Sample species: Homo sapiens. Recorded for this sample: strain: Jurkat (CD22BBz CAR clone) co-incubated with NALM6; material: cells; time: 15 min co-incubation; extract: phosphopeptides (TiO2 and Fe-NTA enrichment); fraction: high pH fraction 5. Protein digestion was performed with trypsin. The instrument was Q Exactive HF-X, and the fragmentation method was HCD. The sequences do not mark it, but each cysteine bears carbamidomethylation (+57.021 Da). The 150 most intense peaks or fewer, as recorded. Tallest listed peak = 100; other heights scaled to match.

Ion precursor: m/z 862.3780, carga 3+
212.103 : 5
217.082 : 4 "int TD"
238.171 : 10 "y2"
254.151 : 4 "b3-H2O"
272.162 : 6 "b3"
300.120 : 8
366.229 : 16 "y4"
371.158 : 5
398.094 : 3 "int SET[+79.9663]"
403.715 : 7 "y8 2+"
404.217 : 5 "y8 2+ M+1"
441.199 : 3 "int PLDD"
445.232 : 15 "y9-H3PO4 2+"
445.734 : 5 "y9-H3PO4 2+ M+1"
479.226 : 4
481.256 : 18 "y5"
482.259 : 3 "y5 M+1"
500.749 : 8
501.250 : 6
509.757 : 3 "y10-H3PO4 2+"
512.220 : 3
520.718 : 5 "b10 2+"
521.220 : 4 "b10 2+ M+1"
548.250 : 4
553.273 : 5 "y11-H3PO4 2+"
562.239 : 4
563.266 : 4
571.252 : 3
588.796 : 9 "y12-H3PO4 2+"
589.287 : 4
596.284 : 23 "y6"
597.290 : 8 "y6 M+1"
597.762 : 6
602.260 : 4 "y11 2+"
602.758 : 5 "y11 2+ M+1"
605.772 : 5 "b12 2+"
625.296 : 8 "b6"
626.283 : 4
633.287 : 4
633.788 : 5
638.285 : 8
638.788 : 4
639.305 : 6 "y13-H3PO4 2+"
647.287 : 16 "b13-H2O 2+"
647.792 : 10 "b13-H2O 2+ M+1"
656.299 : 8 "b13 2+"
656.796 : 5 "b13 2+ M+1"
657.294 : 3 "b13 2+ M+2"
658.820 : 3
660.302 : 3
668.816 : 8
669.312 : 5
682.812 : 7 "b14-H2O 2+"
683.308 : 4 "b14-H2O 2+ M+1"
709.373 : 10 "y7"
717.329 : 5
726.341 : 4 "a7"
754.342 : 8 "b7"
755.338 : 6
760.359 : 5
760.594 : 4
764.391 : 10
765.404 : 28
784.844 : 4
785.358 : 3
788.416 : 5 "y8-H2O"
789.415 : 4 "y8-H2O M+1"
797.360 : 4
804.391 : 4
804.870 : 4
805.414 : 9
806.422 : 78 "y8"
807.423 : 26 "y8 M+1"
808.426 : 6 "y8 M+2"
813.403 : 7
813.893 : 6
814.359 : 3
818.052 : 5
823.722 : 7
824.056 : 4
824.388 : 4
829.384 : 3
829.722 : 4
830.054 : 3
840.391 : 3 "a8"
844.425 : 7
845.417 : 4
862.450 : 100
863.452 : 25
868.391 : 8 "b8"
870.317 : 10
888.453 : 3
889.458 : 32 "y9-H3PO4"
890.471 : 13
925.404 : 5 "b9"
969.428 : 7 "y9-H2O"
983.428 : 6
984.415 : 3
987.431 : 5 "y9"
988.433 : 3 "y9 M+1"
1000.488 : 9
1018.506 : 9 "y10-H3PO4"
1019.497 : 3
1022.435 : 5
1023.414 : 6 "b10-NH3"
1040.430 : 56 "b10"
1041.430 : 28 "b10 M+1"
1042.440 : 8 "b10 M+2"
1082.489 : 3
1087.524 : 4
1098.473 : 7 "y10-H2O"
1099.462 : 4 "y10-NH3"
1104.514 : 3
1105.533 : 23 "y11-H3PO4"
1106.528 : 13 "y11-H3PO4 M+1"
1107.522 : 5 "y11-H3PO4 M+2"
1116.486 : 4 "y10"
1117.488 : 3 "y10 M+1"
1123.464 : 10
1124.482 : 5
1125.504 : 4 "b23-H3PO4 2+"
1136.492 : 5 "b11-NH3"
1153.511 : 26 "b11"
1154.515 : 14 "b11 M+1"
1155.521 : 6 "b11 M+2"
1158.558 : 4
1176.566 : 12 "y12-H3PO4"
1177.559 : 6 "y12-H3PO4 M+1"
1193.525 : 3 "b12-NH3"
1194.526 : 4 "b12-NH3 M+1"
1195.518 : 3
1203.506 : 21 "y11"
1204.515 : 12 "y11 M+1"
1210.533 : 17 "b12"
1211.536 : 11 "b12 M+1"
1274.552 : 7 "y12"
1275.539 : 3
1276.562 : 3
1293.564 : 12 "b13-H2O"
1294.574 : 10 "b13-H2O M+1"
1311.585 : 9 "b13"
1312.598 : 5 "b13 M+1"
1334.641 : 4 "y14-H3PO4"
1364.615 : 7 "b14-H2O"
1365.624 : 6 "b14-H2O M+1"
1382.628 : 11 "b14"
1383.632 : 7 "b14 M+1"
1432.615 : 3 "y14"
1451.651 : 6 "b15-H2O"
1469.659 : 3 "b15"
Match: AVTDTHENGDLGTASET[+79.9663]PLDDGASK[+4.0251]
Estimated confidence: 99%
Mods: phosphorylation on T17 and a SILAC label on K25
Molecular formula: C101H158[2H]4N29O48P
Theoretical neutral mass: 2584.1116 Da
Mass error: +0.2 ppm
Intensity explained: 64%
Cleavages seen: 18 of 24
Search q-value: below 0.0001
Taxon: Homo sapiens